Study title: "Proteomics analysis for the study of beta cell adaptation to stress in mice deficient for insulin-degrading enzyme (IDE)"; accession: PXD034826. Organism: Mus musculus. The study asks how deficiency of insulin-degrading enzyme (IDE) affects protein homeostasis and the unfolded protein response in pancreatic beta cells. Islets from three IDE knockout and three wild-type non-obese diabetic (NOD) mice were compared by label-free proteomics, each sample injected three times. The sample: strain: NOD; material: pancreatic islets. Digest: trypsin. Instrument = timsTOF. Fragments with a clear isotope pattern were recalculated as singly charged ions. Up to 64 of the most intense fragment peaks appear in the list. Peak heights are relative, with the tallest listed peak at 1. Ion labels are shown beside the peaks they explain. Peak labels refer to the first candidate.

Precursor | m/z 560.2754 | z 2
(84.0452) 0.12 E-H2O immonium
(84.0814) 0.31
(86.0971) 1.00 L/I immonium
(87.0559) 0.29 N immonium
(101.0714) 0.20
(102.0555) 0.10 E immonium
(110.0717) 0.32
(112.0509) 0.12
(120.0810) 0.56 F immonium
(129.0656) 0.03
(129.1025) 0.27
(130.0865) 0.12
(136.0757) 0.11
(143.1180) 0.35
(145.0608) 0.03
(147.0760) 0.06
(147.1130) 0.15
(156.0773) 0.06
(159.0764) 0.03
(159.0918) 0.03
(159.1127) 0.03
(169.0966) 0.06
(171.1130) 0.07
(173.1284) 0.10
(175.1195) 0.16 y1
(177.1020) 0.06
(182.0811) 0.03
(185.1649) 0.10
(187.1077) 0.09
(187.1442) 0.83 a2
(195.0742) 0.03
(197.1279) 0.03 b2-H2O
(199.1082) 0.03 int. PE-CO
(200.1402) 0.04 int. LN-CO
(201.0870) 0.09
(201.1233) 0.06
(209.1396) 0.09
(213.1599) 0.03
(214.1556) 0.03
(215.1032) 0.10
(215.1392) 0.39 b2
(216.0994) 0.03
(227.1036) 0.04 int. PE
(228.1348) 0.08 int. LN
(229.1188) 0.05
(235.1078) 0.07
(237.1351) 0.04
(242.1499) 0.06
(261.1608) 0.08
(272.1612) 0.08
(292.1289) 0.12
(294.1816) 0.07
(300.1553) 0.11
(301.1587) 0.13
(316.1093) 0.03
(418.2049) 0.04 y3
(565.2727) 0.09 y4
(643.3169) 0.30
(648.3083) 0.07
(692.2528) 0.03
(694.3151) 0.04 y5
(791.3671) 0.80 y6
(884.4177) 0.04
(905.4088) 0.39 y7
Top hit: TLNPEFNER
ID confidence: 99%
Modifications: none | Precursor mass error: +0.5 ppm | Matched intensity: 53% | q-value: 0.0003 | Order not shown by the fragments: T1-L2, N7-E8